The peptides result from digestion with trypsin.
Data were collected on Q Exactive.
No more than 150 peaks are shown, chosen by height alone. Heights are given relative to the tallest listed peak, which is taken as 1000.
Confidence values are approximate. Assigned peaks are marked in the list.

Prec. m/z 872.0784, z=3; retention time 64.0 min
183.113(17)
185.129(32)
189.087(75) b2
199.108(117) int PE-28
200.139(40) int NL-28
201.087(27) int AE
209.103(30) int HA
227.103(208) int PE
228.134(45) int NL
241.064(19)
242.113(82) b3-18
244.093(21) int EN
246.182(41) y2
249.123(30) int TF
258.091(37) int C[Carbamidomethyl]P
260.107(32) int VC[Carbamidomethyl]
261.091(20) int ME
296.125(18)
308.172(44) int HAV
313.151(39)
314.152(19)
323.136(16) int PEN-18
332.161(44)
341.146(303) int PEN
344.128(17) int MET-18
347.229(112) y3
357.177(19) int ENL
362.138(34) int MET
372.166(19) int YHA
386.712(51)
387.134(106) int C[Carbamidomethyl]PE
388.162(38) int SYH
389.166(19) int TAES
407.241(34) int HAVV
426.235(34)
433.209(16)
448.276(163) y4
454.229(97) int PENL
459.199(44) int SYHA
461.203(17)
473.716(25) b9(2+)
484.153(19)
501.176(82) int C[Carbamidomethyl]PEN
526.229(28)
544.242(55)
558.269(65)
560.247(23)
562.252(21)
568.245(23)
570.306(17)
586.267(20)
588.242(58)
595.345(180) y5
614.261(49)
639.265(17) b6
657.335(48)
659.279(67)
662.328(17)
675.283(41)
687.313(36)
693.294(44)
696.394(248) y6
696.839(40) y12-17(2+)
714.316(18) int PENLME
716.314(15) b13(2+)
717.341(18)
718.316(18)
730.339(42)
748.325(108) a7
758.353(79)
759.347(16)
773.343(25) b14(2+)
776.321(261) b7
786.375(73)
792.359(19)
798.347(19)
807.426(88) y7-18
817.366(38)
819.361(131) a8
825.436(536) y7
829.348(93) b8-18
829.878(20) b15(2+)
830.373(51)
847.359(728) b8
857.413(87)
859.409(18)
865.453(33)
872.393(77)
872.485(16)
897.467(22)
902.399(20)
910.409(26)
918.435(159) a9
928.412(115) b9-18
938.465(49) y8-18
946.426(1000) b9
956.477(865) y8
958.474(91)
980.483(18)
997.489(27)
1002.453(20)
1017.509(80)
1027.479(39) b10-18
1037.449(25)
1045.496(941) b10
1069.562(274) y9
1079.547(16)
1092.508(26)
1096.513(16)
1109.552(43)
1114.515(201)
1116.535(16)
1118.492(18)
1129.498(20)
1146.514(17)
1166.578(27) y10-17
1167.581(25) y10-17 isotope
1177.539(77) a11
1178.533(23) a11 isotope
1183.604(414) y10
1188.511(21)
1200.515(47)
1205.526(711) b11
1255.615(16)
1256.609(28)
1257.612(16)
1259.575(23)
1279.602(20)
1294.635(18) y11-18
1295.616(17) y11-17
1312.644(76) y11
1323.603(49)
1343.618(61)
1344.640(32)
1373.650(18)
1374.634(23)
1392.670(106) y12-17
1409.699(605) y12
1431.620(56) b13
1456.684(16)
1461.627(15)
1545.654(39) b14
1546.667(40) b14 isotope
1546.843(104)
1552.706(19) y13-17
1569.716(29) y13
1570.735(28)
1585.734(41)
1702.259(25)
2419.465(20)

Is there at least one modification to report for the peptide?
Yep: carbamidomethylation on C11.

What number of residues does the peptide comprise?
Residues: 23.

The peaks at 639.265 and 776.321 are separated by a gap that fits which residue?
The interval measures 137.056 and matches histidine (H), residue mass 137.059.

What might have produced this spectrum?
STAESYHAVVC[Carbamidomethyl]PENLMETFTTVK
ID confidence: 0.99

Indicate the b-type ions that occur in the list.
b2, b6, b7, b8, b9, b10, b11, b13, b14 and b15.

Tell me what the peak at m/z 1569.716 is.
Peak at m/z 1569.716, assigned y13: the last 13 residues (CPENLMETFTTVK), charge 1+.

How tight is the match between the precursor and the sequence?
Calc. m/z 872.0770, error +1.6 ppm.

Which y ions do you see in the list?
y2, y3, y4, y5, y6, y7, y8, y9, y10, y11, y12 and y13.